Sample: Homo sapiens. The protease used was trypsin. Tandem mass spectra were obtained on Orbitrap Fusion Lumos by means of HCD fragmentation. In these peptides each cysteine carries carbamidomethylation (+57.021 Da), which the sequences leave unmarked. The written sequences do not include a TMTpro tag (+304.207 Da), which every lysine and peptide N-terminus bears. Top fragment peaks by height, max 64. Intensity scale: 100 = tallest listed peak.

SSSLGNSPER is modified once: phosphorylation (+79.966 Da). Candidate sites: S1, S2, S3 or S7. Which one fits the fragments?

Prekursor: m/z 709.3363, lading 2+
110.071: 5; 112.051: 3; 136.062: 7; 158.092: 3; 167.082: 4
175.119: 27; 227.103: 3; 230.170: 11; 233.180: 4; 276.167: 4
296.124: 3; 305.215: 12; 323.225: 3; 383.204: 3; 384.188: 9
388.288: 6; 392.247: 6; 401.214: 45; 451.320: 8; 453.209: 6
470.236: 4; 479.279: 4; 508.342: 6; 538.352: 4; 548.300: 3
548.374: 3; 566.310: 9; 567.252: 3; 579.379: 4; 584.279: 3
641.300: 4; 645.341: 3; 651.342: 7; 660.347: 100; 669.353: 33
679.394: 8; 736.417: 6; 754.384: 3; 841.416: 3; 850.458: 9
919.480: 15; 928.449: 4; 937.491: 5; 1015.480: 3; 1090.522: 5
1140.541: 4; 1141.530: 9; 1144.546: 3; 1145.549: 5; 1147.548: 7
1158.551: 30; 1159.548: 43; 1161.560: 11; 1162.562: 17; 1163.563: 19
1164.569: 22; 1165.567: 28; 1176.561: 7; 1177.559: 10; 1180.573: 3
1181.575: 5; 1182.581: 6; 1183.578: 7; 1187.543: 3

Evidence: b3 at 566.310, b4 at 679.394 and b6 at 850.458. Fits S7. Does not fit S3. Looking at b3 at 566.310, b4 at 679.394 and b6 at 850.458, the match is with S7, not with S2. Modification at S7 explains b3 at 566.310, b4 at 679.394 and b6 at 850.458; modification at S1 does not. It is on S7, making the peptide SSSLGNS[Phospho]PER.

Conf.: 99%
Peak assignments: y1 (175.119), y3 (401.214), b1 (392.247), b2 (479.279), b3 (566.310), b4 (679.394), b5 (736.417), b6 (850.458), y1-17 (158.092), y3-18 (383.204), y3-17 (384.188), y4-98 (470.236), y5-98 (584.279), y6-98 (641.300), y7-98 (754.384), y8-98 (841.416), y9-98 (928.449), b3-18 (548.300), b7-98 (919.480), precursor-98^2 (660.347), internal PE (227.103), tag ion (305.215)